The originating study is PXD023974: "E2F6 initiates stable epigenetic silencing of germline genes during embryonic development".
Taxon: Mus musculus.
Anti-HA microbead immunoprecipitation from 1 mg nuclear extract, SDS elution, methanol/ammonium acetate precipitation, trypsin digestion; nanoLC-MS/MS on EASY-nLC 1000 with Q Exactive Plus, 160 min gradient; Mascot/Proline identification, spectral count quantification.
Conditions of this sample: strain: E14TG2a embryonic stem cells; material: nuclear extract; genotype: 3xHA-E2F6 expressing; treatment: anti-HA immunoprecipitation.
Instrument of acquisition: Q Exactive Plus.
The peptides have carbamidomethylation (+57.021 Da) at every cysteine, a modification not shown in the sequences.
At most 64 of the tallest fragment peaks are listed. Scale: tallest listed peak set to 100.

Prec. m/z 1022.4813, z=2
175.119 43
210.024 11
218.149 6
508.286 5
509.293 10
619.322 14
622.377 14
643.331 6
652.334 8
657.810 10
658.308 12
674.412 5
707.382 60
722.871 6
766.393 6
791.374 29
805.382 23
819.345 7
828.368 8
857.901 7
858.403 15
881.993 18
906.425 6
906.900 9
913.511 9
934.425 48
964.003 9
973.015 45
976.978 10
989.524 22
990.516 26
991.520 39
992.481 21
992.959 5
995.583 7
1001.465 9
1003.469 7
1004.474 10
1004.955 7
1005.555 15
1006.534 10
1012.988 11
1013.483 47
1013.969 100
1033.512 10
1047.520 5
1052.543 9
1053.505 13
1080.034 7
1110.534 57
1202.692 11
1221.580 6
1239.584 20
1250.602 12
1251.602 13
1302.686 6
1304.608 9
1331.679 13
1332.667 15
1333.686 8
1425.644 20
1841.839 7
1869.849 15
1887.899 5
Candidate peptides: none found